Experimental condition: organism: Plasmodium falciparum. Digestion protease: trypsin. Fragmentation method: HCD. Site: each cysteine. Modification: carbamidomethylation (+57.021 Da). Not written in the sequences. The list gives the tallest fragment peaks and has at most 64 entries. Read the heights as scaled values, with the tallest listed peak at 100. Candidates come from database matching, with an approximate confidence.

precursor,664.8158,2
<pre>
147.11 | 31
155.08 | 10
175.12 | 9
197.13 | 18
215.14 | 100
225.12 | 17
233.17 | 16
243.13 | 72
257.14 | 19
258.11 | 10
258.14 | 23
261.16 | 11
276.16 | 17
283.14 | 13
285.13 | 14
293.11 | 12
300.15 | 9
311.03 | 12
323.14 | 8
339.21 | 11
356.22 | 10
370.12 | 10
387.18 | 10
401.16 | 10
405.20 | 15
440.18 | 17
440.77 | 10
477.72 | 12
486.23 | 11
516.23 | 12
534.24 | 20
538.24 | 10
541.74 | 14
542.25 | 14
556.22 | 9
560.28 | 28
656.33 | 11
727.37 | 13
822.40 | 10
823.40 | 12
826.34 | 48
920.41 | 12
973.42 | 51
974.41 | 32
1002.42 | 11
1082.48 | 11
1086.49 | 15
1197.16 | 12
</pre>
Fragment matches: y1 at 147.11 | a2 at 215.14 | b2-18 at 225.12 | int. IF-28 at 233.17 | b2 at 243.13 | y2-18 at 258.14 | int. IF at 261.16 | y2 at 276.16 | int. YE at 293.11 | y5-18^2 at 323.14 | b3 at 356.22 | y3-18 at 387.18 | y3 at 405.20 | int. FYE at 440.18 | y4-18 at 516.23 | y4 at 534.24 | y6 at 826.34 | y7 at 973.42 | y8 at 1086.49
Interpretation: ELIFYEEEEK (confidence 99%)
PTMs: none
Formula: C61H89N11O22
Theoretical neutral mass: 1327.6184 Da
Precursor mass error: -1.0 ppm
Observed mass: 1327.617 Da